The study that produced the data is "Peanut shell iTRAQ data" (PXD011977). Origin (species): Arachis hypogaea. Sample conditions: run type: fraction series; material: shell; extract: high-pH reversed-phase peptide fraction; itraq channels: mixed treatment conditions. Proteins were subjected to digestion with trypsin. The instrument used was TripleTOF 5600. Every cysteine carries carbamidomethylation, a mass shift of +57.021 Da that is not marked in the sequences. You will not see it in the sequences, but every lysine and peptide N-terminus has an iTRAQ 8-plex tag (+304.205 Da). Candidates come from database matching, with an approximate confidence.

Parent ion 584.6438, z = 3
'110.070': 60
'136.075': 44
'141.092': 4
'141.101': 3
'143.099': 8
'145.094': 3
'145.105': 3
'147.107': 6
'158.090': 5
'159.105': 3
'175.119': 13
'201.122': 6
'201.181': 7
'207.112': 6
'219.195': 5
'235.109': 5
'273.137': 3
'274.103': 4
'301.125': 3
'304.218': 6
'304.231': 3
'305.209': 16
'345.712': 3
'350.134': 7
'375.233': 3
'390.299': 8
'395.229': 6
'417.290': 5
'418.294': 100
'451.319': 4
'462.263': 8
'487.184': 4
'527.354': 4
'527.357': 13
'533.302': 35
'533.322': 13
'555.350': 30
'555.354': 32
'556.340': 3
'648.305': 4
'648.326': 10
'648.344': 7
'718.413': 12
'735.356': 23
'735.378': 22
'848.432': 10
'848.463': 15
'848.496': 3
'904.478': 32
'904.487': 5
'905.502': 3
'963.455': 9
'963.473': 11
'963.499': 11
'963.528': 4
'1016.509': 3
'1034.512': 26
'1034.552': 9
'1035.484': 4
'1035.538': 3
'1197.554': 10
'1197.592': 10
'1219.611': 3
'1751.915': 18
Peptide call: LHYADLSDASSLR 99%
Molecular formula: C69[13C]7H122N21[15N]O25; Calculated monoisotopic mass: 1750.9157 Da; Precursor mass error: -3.5 ppm; Bonds covered: 11 of 12; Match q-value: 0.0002; Measured neutral mass: 1750.910 Da; Stretches of unproven order: S11-L12
Peak identities:
b1+: 418.294
immonium H: 110.070
immonium Y: 136.075
y5+: 533.302
b2+: 555.354
y10+: 1034.512
y7+: 735.356
precursor+: 1751.915
cleaved tag: 305.209
a2+: 527.357
y1+: 175.119
b3+: 718.413
y9+: 963.473
y8+: 848.432
y6+: 648.326
y11+: 1197.592
y4+: 462.263
a1+: 390.299
YAD internal: 350.134
LS internal: 201.122
b4++: 395.229
b5+: 904.487
y1-NH3+: 158.090
SDA internal: 274.103
HY internal: 301.125
y3+: 375.233
b8+: 1219.611
y10-H2O+: 1016.509